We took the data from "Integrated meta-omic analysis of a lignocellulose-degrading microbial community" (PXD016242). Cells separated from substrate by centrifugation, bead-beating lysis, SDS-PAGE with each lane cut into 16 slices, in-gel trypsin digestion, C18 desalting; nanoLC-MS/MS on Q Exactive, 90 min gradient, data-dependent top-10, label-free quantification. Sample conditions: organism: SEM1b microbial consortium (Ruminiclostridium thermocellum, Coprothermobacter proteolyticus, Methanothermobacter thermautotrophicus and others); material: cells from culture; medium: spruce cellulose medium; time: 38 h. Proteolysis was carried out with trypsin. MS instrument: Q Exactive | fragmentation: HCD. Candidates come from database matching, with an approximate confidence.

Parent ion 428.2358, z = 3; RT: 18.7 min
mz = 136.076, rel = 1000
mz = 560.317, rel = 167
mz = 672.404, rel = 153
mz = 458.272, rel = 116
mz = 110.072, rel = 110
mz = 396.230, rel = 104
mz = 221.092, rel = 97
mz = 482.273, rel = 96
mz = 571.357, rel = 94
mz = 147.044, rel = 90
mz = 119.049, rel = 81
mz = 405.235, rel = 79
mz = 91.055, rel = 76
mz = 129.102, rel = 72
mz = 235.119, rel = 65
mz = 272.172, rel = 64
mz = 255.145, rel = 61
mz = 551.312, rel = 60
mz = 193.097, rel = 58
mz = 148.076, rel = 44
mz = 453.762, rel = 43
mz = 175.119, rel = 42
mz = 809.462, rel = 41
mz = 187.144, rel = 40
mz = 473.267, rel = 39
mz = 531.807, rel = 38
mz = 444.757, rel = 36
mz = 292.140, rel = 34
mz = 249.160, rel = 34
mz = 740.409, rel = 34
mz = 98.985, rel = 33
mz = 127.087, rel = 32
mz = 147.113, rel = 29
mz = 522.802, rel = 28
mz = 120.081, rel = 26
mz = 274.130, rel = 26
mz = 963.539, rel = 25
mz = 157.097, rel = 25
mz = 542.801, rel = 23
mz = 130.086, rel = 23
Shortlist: {"YGVGPHTISVPR": "confident"}
Chemical formula: C58H91N17O16; Precursor error: +2.0 ppm; Explained intensity: 82%; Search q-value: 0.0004; Species: Acetivibrio thermocellus; Measured neutral mass: 1281.686 Da
Marked peaks: 136.076 = Y immonium | 560.317 = y11++ | 672.404 = y6 | 458.272 = y4 | 110.072 = H immonium | 396.230 = y7-H2O++ | 221.092 = b2 | 482.273 = y9++ | 571.357 = y5 | 405.235 = y7++ | 129.102 = int GV-CO | 235.119 = int PH | 272.172 = y2 | 255.145 = y2-NH3 | 551.312 = y11-H2O++ | 193.097 = a2 | 453.762 = y8++ | 175.119 = y1 | 809.462 = y7 | 473.267 = y9-H2O++ | 531.807 = y10++ | 444.757 = y8-H2O++ | 292.140 = int GPH | 522.802 = y10-H2O++ | 963.539 = y9 | 157.097 = int GV